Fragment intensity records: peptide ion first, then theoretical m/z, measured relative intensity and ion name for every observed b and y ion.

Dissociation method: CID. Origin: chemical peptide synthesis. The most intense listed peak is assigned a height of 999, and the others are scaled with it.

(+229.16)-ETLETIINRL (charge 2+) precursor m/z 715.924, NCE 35
- 359.213 (611) [b1]
- 402.246 (166) [y3]
- 460.260 (389) [b2]
- 515.330 (278) [y4]
- 573.345 (444) [b3]
- 628.414 (278) [y5]
- 650.377 (833) [b9++]
- 702.387 (888) [b4]
- 729.462 (999) [y6]
- 803.435 (777) [b5]
- 858.504 (500) [y7]
- 916.519 (888) [b6]
- 971.588 (389) [y8]
- 1029.603 (666) [b7]
- 1072.636 (833) [y9]
- 1143.646 (222) [b8]

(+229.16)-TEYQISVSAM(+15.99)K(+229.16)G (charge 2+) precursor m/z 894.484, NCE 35
- 460.260 (400) [b2]
- 623.324 (200) [b3]
- 738.402 (400) [y5]
- 751.382 (799) [b4]
- 837.470 (200) [y6]
- 856.968 (400) [b11++]
- 864.466 (999) [b5]
- 924.502 (400) [y7]
- 951.498 (200) [b6]
- 1037.586 (200) [y8]
- 1050.567 (200) [b7]

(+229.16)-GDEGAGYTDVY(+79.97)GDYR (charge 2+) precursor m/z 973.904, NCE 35
- 287.192 (10) [b1]
- 338.182 (689) [y2]
- 402.219 (410) [b2]
- 510.231 (70) [y4]
- 531.261 (190) [b3]
- 588.283 (100) [b4]
- 616.237 (20) [y9++]
- 644.748 (20) [y10++]
- 659.320 (160) [b5]
- 716.341 (150) [b6]
- 753.260 (100) [y5]
- 773.298 (50) [y13++]
- 830.812 (20) [y14++]
- 852.329 (759) [y6]
- 879.405 (270) [b7]
- 967.356 (20) [y7]
- 980.452 (50) [b8]
- 1068.403 (130) [y8]
- 1095.479 (999) [b9]
- 1194.548 (230) [b10]
- 1231.467 (80) [y9]
- 1288.488 (230) [y10]
- 1359.525 (60) [y11]
- 1416.547 (210) [y12]
- 1437.577 (100) [b11]
- 1494.599 (40) [b12]
- 1545.589 (70) [y13]
- 1609.626 (919) [b13]
- 1660.616 (20) [y14]
- 1772.689 (50) [b14]

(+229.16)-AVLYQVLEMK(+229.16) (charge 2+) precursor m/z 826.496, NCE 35
- 301.207 (400) [b1]
- 376.276 (350) [y1]
- 400.276 (679) [b2]
- 507.316 (719) [y2]
- 513.360 (829) [b3]
- 636.359 (599) [y3]
- 676.423 (559) [b4]
- 749.443 (999) [y4]
- 804.482 (859) [b5]
- 848.511 (549) [y5]
- 903.550 (739) [b6]
- 976.570 (529) [y6]
- 1016.634 (480) [b7]
- 1139.633 (839) [y7]
- 1145.677 (569) [b8]
- 1252.717 (619) [y8]
- 1276.717 (160) [b9]
- 1351.786 (280) [y9]

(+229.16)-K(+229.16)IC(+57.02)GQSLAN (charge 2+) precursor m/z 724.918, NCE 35
- 459.286 (30) [b4++]
- 523.315 (330) [b5++]
- 566.831 (559) [b6++]
- 587.428 (120) [b1]
- 623.373 (719) [b7++]
- 658.892 (999) [b8++]
- 700.512 (80) [b2]
- 749.325 (10) [y7]
- 860.543 (30) [b3]
- 862.409 (20) [y8]
- 917.564 (30) [b4]
- 1045.623 (70) [b5]
- 1132.655 (30) [b6]
- 1245.739 (20) [b7]

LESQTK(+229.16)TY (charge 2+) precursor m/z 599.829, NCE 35
- 182.081 (82) [y1]
- 243.134 (315) [b2]
- 283.129 (575) [y2]
- 330.166 (110) [b3]
- 371.221 (41) [y4++]
- 435.250 (150) [y5++]
- 458.769 (712) [b6++]
- 478.766 (890) [y6++]
- 509.293 (999) [b7++]
- 543.287 (110) [y7++]
- 559.272 (287) [b5]
- 640.387 (588) [y3]
- 741.434 (561) [y4]
- 869.493 (150) [y5]
- 916.530 (917) [b6]
- 956.525 (630) [y6]
- 1017.578 (68) [b7]

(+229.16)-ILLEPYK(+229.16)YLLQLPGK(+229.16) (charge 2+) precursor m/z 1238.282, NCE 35
- 343.254 (10) [b1]
- 376.276 (100) [y1]
- 433.297 (40) [y2]
- 456.338 (210) [b2]
- 530.350 (999) [y3]
- 569.422 (230) [b3]
- 643.434 (340) [y4]
- 658.423 (40) [b7++]
- 698.465 (539) [b4]
- 739.955 (80) [b8++]
- 759.495 (10) [y9++]
- 771.493 (150) [y5]
- 795.518 (40) [b5]
- 796.497 (170) [b9++]
- 841.026 (10) [y10++]
- 853.039 (120) [b10++]
- 884.577 (190) [y6]
- 889.553 (639) [y11++]
- 917.068 (559) [b11++]
- 954.074 (80) [y12++]
- 958.581 (60) [b6]
- 973.610 (260) [b12++]
- 997.661 (140) [y7]
- 1010.616 (130) [y13++]
- 1022.137 (20) [b13++]
- 1050.647 (30) [b14++]
- 1067.158 (260) [y14++]
- 1160.724 (350) [y8]
- 1315.839 (200) [b7]
- 1478.902 (180) [b8]
- 1517.982 (70) [y9]
- 1591.986 (250) [b9]
- 1681.045 (30) [y10]
- 1705.070 (260) [b10]
- 1778.098 (480) [y11]
- 1833.129 (460) [b11]
- 1907.141 (110) [y12]
- 1946.213 (529) [b12]